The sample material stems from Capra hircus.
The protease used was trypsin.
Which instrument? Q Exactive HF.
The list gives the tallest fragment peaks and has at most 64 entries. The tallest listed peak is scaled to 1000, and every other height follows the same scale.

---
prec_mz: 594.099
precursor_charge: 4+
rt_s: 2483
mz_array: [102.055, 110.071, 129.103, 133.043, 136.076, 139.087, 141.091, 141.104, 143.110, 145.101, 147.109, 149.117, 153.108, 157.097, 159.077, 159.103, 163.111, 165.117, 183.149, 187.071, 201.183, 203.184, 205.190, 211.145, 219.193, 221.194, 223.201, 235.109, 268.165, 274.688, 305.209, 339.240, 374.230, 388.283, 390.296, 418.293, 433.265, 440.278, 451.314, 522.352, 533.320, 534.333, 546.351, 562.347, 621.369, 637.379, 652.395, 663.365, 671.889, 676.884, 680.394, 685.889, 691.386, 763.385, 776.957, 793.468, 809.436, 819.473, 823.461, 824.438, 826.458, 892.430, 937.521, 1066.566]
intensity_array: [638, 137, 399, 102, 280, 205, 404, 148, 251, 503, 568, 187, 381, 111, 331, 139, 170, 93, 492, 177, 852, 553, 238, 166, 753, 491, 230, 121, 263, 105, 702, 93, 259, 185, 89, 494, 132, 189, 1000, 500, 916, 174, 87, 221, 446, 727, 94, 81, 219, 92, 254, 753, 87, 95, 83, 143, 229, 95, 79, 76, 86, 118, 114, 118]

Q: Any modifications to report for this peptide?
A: Yes, it has an iTRAQ 8-plex tag on the N-terminus, an iTRAQ 8-plex tag on K5, deamidation on N11 and an iTRAQ 8-plex tag on K13.

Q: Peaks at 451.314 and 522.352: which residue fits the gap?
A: Observed 71.038, residue mass 71.037, matched to alanine (A).

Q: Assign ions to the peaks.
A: y1 451.314 | y2 522.352 | y3 637.379 | y5 793.468 | b1 418.293 | b2 533.320 | b3 680.394 | b4 809.436 | b5^2+ 621.369 | b6^2+ 685.889 | b9^2+ 819.473 | b6-H2O^2+ 676.884 | a1 390.296 | a3 652.395 | PLG internal 268.165 | EK(itraq8)E internal 691.386 | DFEK(itraq8) internal 824.438 | Imm-E 102.055 | whole tag 305.209

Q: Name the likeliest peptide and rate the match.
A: (itraq8)-IDFEK(itraq8)EPLGVN(deam)AK(itraq8)
Assignment confidence: 99%
Lower-ranked matches: none